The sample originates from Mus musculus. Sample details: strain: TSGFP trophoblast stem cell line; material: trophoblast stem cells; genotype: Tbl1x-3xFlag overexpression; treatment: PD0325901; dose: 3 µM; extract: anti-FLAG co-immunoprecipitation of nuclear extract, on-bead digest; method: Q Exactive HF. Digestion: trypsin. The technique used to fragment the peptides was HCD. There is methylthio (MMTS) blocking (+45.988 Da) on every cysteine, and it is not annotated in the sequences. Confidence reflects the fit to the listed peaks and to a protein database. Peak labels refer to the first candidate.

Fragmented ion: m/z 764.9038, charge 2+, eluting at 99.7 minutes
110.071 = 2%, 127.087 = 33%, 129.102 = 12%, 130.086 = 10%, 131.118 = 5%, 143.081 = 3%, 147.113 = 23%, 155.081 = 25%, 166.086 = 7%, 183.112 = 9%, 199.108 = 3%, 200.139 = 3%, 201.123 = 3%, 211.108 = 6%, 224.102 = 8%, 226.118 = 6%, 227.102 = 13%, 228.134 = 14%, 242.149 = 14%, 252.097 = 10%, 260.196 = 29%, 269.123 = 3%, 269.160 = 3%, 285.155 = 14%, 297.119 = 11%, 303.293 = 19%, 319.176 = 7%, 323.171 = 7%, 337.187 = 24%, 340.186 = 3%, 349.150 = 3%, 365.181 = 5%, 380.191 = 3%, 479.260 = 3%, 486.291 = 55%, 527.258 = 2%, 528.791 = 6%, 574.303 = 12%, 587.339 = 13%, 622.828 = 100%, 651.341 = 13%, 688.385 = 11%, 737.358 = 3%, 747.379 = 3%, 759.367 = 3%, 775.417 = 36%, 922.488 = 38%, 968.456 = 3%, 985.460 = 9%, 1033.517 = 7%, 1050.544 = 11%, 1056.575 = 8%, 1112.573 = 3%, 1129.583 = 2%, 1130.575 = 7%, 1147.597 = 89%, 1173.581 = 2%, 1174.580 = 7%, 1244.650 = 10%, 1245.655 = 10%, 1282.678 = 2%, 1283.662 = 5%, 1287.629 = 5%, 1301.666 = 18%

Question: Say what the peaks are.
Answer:
147.113  y1 +K
260.196  y2 +I
486.291  y4 +PE
587.339  y5 +T
688.385  y6 +T
775.417  y7 +S
922.488  y8 +F
1050.544  y9 +Q
1147.597  y10 +P
574.303  y10++
1244.650  y11 +P
622.828  y11++
1301.666  y12 +G
651.341  y12++
228.134  b2 +LN
285.155  b3 +G
479.260  b5 +PP
129.102  y1-H2O
130.086  y1-NH3
1033.517  y9-NH3
1129.583  y10-H2O
1130.575  y10-NH3
1283.662  y12-H2O
211.108  b2-NH3
365.181  b4-NH3
737.358  b7-NH3
200.139  a2
127.087  internal GP-CO
155.081  internal GP
199.108  internal TP
226.118  internal PQ
227.102  internal PE
269.123  internal NGP
323.171  internal PPQ
340.186  internal PEI
380.191  internal GPPQ
1245.655  y11 isotope

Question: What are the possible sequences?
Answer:
* LNGPPQFSTTPEIK | confident, 99%

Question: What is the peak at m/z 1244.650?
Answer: Ion y11 is the peak at m/z 1244.650: the last 11 residues (PPQFSTTPEIK), charge 1+.